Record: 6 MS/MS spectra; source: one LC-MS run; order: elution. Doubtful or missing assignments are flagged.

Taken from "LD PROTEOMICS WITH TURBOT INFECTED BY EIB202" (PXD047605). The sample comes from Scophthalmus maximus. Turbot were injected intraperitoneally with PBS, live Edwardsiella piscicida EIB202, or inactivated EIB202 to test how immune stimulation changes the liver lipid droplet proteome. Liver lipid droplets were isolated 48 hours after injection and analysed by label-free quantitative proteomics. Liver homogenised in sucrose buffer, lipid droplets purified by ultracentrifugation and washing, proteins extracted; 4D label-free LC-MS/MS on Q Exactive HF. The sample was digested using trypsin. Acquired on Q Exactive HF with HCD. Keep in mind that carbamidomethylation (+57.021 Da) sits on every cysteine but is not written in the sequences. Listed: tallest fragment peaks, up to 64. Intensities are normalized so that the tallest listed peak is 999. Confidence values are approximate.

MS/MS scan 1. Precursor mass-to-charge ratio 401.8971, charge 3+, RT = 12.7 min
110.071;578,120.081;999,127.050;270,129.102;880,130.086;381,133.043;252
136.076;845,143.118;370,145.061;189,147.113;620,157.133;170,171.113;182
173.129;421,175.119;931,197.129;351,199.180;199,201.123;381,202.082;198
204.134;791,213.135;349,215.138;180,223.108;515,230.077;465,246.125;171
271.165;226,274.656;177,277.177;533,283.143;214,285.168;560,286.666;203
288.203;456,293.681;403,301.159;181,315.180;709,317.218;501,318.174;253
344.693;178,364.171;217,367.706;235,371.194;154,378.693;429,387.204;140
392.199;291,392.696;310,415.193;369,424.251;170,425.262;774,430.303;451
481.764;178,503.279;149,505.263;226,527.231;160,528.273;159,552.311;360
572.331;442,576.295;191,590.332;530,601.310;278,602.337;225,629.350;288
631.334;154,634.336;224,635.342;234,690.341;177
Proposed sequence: KKDEICLLGK, probability 0.95
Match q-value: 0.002; Measured neutral mass: 1202.669 Da
Fragment ions:
y1	147.113
y2	204.134
y3	317.218
y4	430.303
y5	590.332
b2++	129.102
y1-NH3	130.086
b6-H2O++	378.693
int ICL	387.204
imm C(cam)	133.043

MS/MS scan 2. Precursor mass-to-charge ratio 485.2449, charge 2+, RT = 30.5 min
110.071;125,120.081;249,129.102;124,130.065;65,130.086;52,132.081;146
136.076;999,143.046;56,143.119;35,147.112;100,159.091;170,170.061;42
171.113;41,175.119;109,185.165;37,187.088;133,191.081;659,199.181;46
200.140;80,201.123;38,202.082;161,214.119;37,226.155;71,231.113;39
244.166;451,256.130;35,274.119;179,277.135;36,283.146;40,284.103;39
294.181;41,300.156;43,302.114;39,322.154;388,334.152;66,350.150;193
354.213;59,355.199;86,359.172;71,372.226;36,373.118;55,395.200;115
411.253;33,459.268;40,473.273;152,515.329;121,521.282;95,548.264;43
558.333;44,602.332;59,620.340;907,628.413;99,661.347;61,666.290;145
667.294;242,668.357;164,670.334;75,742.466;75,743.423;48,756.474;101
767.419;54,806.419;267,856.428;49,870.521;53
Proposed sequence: YWFTQPK, probability 0.98
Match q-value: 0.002; Measured neutral mass: 968.475 Da
Fragment ions:
y1	147.112
y2	244.166
y3	372.226
y4	473.273
y5	620.340
y6	806.419
b2	350.150
y1-H2O	129.102
y1-NH3	130.086
y2-H2O	226.155
y3-H2O	354.213
y3-NH3	355.199
y5-H2O	602.332
y6-NH3++	395.200
a2	322.154
int WF	334.152
imm F	120.081
imm Y	136.076
imm W	159.091

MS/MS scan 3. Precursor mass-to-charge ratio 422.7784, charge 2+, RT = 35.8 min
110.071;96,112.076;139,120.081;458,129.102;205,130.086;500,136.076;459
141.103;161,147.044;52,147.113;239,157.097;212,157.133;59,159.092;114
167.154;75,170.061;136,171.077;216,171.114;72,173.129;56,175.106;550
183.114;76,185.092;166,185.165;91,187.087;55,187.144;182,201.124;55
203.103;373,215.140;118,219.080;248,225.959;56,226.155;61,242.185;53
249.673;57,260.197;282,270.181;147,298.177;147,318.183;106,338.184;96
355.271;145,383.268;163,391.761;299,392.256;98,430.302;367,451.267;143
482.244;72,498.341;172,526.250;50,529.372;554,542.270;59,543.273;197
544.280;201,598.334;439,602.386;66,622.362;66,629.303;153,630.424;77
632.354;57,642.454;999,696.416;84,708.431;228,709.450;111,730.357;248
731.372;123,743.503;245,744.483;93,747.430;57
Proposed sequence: TTLVGIIK, probability 0.95
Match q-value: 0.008; Measured neutral mass: 843.542 Da
Fragment ions:
y1	147.113
y2	260.197
y4	430.302
y5	529.372
y6	642.454
y7	743.503
b2	203.103
y1-H2O	129.102
y1-NH3	130.086
y2-H2O	242.185
y3-H2O	355.271
b2-H2O	185.092
b3-H2O	298.177
a2	175.106
int LVG	270.181
int LVGI	383.268

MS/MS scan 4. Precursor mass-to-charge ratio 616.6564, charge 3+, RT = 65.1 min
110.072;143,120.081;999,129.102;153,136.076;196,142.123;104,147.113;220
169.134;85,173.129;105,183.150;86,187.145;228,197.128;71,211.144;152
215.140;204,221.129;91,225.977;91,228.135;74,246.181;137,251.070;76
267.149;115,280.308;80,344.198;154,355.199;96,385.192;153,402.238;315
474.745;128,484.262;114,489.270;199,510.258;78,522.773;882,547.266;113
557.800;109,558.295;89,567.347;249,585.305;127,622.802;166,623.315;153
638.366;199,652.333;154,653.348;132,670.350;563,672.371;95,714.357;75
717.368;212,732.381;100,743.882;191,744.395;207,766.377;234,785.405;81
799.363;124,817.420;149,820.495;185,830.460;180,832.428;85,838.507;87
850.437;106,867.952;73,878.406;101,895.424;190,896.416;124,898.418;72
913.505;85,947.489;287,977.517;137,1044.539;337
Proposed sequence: none found
Measured neutral mass: 1846.947 Da

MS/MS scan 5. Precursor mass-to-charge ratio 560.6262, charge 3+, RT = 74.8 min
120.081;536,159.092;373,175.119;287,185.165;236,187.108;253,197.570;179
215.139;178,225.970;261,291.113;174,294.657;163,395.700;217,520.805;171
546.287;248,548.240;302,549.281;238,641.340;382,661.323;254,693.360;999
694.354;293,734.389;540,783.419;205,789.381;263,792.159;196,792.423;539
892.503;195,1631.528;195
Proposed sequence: LSM[Oxidation]EAIQVVFEELR, probability 0.98
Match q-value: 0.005; Measured neutral mass: 1678.857 Da
Fragment ions:
y1	175.119
y4	546.287
y5	693.360
y6	792.423
b5	548.240
b6	661.323
b7	789.381
imm F	120.081

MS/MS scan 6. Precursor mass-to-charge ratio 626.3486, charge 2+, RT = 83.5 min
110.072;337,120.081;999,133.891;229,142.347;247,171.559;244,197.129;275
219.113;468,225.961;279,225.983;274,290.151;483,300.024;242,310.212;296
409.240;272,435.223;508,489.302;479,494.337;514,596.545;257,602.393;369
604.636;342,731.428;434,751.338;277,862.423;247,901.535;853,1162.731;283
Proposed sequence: no peptide assigned
Measured neutral mass: 1250.683 Da